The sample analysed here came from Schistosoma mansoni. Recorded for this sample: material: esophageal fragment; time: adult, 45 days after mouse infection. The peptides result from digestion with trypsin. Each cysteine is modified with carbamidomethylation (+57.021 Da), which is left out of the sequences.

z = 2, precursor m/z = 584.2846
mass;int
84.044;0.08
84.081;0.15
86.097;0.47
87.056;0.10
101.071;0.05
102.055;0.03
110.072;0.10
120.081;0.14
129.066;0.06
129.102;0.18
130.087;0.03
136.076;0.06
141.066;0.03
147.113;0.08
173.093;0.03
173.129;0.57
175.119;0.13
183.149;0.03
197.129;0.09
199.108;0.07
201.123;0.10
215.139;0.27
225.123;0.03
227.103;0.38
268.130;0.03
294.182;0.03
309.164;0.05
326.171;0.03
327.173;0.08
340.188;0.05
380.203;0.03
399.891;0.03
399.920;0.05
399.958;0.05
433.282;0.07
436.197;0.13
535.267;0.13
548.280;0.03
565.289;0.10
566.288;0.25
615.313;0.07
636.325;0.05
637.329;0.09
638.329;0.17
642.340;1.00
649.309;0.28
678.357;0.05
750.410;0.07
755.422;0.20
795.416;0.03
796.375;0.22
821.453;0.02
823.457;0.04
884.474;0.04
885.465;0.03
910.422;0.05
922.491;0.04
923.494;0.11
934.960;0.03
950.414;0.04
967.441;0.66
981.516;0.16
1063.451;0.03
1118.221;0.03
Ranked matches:
  SLGNFNVCTR: 99%
Chemical formula: C48H78N16O16S; Monoisotopic mass: 1166.5502 Da; Bonds covered: 7 of 9; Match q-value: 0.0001; Measured neutral mass: 1166.555 Da; Order not shown by the fragments: S1-L2, C8-T9
Fragment assignments: imm(L/I) = 86.097 | imm(N) = 87.056 | imm(F) = 120.081 | a2 = 173.129 | y1 = 175.119 | b2 = 201.123 | y3 = 436.197 | y4 = 535.267 | y5 = 649.309 | y6 = 796.375 | y7 = 910.422 | y8-NH3 = 950.414 | y8 = 967.441